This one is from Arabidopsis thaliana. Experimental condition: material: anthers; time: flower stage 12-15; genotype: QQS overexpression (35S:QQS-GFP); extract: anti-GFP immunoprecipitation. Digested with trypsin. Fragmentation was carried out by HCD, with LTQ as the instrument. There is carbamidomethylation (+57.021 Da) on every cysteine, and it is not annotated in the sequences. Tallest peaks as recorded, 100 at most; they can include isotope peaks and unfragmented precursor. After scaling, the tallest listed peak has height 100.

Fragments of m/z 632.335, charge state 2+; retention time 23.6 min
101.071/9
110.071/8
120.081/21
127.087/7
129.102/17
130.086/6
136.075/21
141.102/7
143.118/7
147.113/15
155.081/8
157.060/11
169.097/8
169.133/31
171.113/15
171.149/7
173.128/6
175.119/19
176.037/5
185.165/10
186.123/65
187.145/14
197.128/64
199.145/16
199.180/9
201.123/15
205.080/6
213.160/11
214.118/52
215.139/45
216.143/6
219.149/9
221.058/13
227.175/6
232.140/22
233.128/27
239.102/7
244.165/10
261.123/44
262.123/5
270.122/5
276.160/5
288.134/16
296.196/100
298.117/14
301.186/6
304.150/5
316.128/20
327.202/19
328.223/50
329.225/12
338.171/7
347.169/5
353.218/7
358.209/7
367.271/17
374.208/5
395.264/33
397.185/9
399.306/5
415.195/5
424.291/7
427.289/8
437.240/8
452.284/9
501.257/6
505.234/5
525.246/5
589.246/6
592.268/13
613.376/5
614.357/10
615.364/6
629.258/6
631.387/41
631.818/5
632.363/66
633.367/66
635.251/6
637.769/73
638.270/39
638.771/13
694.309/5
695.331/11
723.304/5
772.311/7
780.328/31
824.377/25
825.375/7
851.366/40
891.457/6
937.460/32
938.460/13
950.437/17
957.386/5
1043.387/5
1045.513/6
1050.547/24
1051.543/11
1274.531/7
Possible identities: {"NVIIESSYGGPK": 0.99}
Theoretical neutral mass: 1262.6507 Da
Share of listed intensity explained: 20%
Observed mass: 1262.655 Da
Matched peaks: y1-18 at 129.102; y1-17 at 130.086; immonium Y at 136.075; y1 at 147.113; a2 at 186.123; b2 at 214.118; y2 at 244.165; y3 at 301.186; b3 at 327.202; y4 at 358.209; y7 at 695.331; y8 at 824.377; y8 iso1 at 825.375; y9 at 937.460; y9 iso1 at 938.460; y10 at 1050.547; y10 iso1 at 1051.543